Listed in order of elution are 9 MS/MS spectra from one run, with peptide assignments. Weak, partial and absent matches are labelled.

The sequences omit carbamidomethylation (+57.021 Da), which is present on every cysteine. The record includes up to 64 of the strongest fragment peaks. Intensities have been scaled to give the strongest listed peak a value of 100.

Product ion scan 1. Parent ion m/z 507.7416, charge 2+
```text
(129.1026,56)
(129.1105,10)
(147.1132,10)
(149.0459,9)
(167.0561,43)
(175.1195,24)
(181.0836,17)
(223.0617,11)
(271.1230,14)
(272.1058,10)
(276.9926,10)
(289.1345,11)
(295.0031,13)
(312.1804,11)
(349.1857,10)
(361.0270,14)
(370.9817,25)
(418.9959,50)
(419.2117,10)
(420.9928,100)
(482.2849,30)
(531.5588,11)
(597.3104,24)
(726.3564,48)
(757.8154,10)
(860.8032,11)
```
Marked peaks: 175.12 [y1 +R]; 312.18 [y2 +H]; 482.28 [y4 +AV]; 597.31 [y5 +D]; 726.36 [y6 +E]; 289.13 [b2 +CK]; 419.21 [y7-NH3²⁺]; 271.12 [b2-H2O]; 272.11 [b2-NH3]
Call: CKEDAVHR (prob. 0.99)

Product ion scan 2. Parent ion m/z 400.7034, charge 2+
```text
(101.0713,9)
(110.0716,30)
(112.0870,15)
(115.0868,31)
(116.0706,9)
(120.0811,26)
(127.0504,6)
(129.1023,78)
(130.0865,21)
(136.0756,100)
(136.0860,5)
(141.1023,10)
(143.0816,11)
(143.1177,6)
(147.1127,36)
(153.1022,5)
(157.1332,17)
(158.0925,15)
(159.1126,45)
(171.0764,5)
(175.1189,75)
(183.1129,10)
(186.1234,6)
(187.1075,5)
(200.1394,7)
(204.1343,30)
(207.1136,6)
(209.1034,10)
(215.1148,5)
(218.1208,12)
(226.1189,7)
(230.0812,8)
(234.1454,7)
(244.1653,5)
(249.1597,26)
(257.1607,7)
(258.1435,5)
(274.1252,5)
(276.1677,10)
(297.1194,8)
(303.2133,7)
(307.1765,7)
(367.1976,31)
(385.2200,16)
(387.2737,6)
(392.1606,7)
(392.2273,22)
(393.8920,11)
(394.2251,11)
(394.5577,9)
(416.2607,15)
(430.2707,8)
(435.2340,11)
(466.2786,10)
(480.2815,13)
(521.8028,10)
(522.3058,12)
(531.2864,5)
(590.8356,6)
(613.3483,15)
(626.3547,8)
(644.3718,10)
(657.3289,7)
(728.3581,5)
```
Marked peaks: 147.11 [y1 +K]; 234.15 [y2 +S]; 657.33 [y5 +YM(ox)L]; 728.36 [y6 +A]; 143.08 [b2 +AA]; 129.10 [y1-H2O]; 130.09 [y1-NH3]; 115.09 [a2]; 136.08 [immonium Y]
Call: AAYM(ox)LSK isolated at M+1 (prob. 0.50)

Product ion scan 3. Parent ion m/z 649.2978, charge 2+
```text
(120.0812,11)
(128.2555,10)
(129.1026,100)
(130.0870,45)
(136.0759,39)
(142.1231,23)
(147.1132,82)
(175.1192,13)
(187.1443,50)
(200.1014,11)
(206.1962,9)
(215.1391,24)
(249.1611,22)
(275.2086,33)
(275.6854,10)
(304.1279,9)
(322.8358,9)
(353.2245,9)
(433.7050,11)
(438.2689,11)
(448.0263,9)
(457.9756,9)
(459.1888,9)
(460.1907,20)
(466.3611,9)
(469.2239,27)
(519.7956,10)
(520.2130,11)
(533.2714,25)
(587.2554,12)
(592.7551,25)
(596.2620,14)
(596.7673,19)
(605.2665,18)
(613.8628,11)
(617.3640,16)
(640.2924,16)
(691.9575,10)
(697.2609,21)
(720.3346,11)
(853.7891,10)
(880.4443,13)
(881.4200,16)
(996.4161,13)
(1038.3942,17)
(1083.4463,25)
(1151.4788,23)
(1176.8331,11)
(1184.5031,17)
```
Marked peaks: 147.11 [y1 +K]; 275.21 [y2 +K]; 438.27 [y3 +Y]; 1083.45 [y8]; 1184.50 [y9 +T]; 592.76 [y9²⁺]; 215.14 [b2 +IT]; 697.26 [b6]; 1151.48 [b9 +YYK]; 129.10 [y1-H2O]; 130.09 [y1-NH3]; 187.14 [a2]; 640.29 [prec-H2O²⁺]; 136.08 [immonium Y]
Call: ITDETDYYKK, carrying a sodium ion in place of a proton (+21.982 Da) at an undetermined site (prob. 0.90)

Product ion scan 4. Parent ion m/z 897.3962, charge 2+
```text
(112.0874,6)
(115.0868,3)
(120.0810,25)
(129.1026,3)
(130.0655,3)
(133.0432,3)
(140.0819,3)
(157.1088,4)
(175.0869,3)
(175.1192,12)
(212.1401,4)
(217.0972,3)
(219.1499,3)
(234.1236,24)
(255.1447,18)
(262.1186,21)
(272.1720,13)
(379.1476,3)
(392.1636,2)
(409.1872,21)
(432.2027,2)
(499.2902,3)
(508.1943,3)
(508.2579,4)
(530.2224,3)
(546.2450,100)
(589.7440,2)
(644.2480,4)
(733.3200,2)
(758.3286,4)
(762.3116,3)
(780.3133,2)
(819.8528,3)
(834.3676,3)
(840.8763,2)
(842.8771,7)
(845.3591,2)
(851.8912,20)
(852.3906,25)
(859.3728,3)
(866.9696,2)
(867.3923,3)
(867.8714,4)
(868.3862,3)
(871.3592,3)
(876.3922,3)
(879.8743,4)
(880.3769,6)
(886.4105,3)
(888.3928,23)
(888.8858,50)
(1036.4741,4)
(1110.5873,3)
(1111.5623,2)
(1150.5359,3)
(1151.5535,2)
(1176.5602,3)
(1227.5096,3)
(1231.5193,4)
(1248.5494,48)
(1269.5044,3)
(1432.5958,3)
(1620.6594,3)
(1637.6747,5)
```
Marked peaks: 175.12 [y1 +R]; 272.17 [y2 +P]; 432.20 [y3 +C]; 546.25 [y5 +GG]; 780.31 [y7 +PD(na)]; 262.12 [b2 +NF]; 409.19 [b3 +F]; 508.26 [b4 +V]; 1248.55 [b10]; 157.11 [y1-H2O]; 255.14 [y2-NH3]; 1269.50 [y11-NH3]; 758.33 [y13-NH3²⁺]; 392.16 [b3-NH3]; 868.39 [b7-H2O]; 1231.52 [b10-NH3]; 234.12 [a2]; 888.39 [prec-H2O²⁺]; 888.89 [prec-NH3²⁺]; 112.09 [immonium R-NH3]; 120.08 [immonium F]; 133.04 [immonium C(cam)]
Call: NFFVCAFKPDGGCPR + a sodium ion in place of a proton (+21.982 Da) (site open) (prob. 0.90)

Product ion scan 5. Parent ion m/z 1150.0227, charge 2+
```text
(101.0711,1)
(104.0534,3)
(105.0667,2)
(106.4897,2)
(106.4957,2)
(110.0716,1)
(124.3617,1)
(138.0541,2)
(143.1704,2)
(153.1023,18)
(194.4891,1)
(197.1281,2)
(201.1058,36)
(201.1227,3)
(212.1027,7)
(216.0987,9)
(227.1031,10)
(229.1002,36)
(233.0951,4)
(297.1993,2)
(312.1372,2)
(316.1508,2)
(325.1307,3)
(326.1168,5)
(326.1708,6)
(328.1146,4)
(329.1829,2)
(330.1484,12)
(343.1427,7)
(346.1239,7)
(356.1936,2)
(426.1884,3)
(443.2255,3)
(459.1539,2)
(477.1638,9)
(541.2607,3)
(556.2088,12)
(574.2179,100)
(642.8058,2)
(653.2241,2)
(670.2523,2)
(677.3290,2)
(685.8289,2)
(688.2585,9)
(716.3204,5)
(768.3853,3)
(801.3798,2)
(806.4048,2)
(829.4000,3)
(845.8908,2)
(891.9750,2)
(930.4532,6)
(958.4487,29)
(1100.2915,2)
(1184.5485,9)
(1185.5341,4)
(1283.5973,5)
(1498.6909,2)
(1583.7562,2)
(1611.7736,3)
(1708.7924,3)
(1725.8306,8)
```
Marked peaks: 346.12 [y3 +TD(-h2o)E]; 477.16 [y4 +M]; 574.22 [y5 +P]; 688.26 [y6 +N]; 1583.76 [y14]; 716.32 [b6]; 829.40 [b7 +L]; 958.45 [b8 +E]; 1184.55 [b10 +PE]; 1283.60 [b11 +V]; 685.83 [b12²⁺ +S]; 1498.69 [b13 +Q]; 1611.77 [b14 +L]; 806.40 [b14²⁺]; 1725.83 [b15 +N]; 328.11 [y3-H2O]; 459.15 [y4-H2O]; 556.21 [y5-H2O]; 670.25 [y6-H2O]; 1708.79 [b15-NH3]; 201.12 [a2]; 316.15 [a3]; 930.45 [a8]; 201.11 [internal PM-CO]; 212.10 [internal NP]; 216.10 [internal SQ]; 227.10 [internal EP]; 229.10 [internal PM]; 233.10 [internal MT]; 312.14 [internal PMT-H2O]; 326.17 [internal PEV]; 329.18 [internal SQL]; 330.15 [internal PMT]; 343.14 [internal NPM]; 356.19 [internal QLN]; 443.23 [internal SQLN]; 541.26 [internal PEVSQ]; 101.07 [immonium Q]; 104.05 [immonium M]
Call: VEDTDRLEPEVSQLNPMTD(-h2o)E (prob. 0.60) / VEDTDRLEPEVSQLNPMT(-h2o)DE (prob. 0.20) / VEDTDRLEPEVSQLNPMTDE(-h2o) (prob. 0.10)
Too few site-determining ions to place the modification firmly.

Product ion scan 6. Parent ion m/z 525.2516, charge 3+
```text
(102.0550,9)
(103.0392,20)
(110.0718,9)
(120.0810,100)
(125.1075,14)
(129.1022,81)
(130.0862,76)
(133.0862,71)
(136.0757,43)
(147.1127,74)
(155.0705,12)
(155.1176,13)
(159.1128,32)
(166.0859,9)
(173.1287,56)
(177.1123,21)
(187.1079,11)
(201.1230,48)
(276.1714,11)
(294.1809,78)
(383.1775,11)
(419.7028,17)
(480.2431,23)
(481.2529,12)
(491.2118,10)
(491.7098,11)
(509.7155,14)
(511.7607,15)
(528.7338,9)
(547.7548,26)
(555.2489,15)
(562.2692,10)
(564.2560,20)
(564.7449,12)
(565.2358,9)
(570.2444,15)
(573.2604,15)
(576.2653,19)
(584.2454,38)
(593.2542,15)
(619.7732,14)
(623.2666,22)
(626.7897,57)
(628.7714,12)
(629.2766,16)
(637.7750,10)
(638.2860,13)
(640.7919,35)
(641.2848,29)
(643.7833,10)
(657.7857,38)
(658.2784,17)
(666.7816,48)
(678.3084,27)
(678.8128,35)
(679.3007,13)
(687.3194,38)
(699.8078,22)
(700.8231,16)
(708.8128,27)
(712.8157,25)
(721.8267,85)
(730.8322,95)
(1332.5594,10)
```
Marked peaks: 147.11 [y1 +K]; 294.18 [y2 +F]; 480.24 [y4 +GE]; 573.26 [y10²⁺]; 687.32 [y12²⁺ +VE]; 730.83 [y13²⁺ +S]; 201.12 [b2 +LS]; 129.10 [y1-H2O]; 130.09 [y1-NH3]; 276.17 [y2-H2O]; 528.73 [y9-H2O²⁺]; 564.26 [y10-H2O²⁺]; 564.74 [y10-NH3²⁺]; 628.77 [y11-H2O²⁺]; 678.31 [y12-H2O²⁺]; 721.83 [y13-H2O²⁺]; 173.13 [a2]; 159.11 [internal SV-CO]; 187.11 [internal SV]; 102.06 [immonium E]; 120.08 [immonium F]; 629.28 [y11-H2O²⁺ 13C]; 678.81 [y12-H2O²⁺ 13C]
Call: LSVEALNTLDGEFK + a calcium ion in place of two protons (+37.947 Da) (site open) (prob. 0.90)

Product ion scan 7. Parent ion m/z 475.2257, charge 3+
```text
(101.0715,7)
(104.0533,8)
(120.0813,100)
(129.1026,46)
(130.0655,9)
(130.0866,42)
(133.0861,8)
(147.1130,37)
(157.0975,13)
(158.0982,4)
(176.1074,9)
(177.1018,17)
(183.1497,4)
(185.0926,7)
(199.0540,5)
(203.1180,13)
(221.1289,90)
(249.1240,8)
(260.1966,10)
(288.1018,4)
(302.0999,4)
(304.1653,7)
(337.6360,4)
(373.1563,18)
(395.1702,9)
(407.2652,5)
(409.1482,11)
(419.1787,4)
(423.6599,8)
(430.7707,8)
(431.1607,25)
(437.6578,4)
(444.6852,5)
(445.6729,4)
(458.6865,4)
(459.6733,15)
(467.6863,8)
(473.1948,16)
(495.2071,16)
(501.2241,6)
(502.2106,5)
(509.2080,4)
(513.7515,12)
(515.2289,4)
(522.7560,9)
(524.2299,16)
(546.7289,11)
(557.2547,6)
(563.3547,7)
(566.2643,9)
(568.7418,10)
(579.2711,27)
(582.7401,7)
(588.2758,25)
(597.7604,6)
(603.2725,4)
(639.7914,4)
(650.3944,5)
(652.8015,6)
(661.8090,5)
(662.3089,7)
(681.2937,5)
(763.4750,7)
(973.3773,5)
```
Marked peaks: 147.11 [y1 +K]; 260.20 [y2 +L]; 407.27 [y3 +F]; 563.35 [y5 +GV]; 522.76 [y10²⁺]; 588.28 [y11²⁺ +M]; 661.81 [y12²⁺ +F]; 249.12 [b2 +TF]; 129.10 [y1-H2O]; 130.09 [y1-NH3]; 513.75 [y10-H2O²⁺]; 579.27 [y11-H2O²⁺]; 652.80 [y12-H2O²⁺]; 419.18 [b4-H2O]; 221.13 [a2]; 157.10 [internal GV]; 304.17 [internal GVF]; 104.05 [immonium M]; 120.08 [immonium F]; 662.31 [y12²⁺ 13C]
Call: TFMGATVDGVFLK and a calcium ion in place of two protons (+37.947 Da), position not fixed by the fragments (prob. 0.90)

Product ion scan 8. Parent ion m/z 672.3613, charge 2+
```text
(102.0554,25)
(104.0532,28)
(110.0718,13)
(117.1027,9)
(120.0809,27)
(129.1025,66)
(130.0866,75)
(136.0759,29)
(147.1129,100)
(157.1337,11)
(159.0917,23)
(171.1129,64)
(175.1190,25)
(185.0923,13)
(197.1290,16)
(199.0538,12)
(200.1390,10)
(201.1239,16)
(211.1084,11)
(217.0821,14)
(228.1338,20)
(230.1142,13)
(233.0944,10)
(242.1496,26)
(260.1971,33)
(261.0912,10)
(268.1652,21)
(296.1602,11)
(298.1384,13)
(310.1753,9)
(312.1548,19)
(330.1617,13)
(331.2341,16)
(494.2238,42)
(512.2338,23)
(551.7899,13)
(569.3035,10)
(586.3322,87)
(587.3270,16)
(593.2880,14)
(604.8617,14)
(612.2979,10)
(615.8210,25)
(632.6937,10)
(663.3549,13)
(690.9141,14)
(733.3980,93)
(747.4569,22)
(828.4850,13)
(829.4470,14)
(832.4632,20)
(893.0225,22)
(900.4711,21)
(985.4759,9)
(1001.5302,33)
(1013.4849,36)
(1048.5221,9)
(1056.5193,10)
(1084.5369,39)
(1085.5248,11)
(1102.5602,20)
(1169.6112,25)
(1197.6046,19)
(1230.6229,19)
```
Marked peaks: 147.11 [y1 +K]; 260.20 [y2 +L]; 331.23 [y3 +A]; 829.45 [y7]; 900.47 [y8 +A]; 1001.53 [y9 +T]; 1102.56 [y10 +T]; 551.79 [y10²⁺]; 1230.62 [y12 +GA]; 615.82 [y12²⁺]; 171.11 [b2 +LG]; 242.15 [b3 +A]; 1013.48 [b10]; 1084.54 [b11 +A]; 1197.60 [b12 +L]; 129.10 [y1-H2O]; 130.09 [y1-NH3]; 612.30 [y5-NH3]; 1169.61 [a12]; 663.35 [prec-H2O²⁺]; 230.11 [internal GAT]; 120.08 [immonium F]
Call: LGATTASIFEALK plus a sodium ion in place of a proton (+21.982 Da), site not determined (prob. 0.90)

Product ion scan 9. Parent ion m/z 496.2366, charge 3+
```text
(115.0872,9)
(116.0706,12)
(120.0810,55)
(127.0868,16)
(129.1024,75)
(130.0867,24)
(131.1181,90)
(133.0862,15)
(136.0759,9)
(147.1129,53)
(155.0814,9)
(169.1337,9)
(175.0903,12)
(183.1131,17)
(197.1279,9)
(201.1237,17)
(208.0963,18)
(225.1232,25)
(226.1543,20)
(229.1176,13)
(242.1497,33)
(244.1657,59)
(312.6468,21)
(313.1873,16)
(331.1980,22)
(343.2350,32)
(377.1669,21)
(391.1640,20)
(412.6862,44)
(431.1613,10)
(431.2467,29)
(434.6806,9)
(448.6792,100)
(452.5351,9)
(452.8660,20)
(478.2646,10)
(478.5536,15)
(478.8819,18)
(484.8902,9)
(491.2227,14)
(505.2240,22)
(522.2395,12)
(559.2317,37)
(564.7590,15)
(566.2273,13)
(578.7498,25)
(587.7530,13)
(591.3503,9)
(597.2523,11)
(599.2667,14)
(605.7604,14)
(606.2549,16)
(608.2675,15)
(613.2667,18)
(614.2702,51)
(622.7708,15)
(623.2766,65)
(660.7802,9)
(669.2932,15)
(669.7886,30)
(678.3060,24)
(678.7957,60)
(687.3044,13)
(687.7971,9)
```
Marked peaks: 147.11 [y1 +K]; 244.17 [y2 +P]; 331.20 [y3 +S]; 478.26 [y4 +F]; 591.35 [y5 +L]; 522.24 [y9²⁺]; 623.28 [y11²⁺ +AM]; 687.30 [y12²⁺ +Q]; 242.15 [b2 +LQ]; 313.19 [b3 +A]; 129.10 [y1-H2O]; 130.09 [y1-NH3]; 226.15 [y2-H2O]; 578.75 [y10-H2O²⁺]; 614.27 [y11-H2O²⁺]; 678.31 [y12-H2O²⁺]; 678.80 [y12-NH3²⁺]; 225.12 [b2-NH3]; 120.08 [immonium F]
Call: LQAMGLEDLFSPK, carrying a calcium ion in place of two protons (+37.947 Da) at an undetermined site (prob. 0.90)

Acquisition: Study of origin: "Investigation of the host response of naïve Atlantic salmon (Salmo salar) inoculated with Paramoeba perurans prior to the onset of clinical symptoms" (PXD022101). Taxon: Salmo salar. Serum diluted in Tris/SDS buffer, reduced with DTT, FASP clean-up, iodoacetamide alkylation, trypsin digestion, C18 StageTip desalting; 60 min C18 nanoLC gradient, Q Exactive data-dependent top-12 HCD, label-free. Proteins were subjected to digestion with trypsin. Recorded with HCD fragmentation (instrument: Q Exactive).